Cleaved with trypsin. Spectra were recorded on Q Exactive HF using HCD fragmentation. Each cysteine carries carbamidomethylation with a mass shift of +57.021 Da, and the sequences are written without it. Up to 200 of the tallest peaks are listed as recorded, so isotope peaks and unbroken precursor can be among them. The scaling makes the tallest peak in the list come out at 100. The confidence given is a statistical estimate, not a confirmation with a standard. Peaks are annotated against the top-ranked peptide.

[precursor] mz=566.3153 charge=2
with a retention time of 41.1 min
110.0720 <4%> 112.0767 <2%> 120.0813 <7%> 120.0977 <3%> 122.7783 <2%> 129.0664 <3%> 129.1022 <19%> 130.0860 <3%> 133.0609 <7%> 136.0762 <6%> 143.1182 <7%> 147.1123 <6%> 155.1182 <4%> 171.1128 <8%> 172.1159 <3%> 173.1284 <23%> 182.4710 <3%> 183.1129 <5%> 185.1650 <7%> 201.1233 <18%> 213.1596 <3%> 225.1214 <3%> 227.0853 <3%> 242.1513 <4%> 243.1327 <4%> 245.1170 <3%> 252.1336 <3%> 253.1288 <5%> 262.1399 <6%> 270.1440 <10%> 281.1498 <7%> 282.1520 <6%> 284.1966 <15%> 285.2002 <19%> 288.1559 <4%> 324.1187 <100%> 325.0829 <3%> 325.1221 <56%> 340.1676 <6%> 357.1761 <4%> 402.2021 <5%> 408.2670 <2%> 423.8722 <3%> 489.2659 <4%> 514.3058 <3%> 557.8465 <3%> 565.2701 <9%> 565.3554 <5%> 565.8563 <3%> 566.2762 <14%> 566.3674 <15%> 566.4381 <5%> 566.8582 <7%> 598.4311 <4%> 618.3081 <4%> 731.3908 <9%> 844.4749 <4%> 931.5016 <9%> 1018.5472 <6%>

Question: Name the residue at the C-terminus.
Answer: That is aspartate (D).

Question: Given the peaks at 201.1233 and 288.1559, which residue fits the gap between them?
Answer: Subtraction gives 87.0326, which matches the residue mass of serine (S) (87.0320).

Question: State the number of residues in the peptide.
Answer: 10 residues long.

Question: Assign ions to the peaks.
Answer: {"262.14": "y2 +KD", "489.27": "y4 +NL", "618.31": "y5 +E", "731.39": "y6 +L", "844.47": "y7 +L", "931.50": "y8 +S", "1018.55": "y9 +S", "201.12": "b2 +LS", "288.16": "b3 +S", "245.12": "y2-NH3", "183.11": "b2-H2O", "270.14": "b3-H2O", "173.13": "a2", "357.18": "internal LEN"}

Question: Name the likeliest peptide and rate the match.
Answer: LSSLLENLKD
Chance of being right: 0.99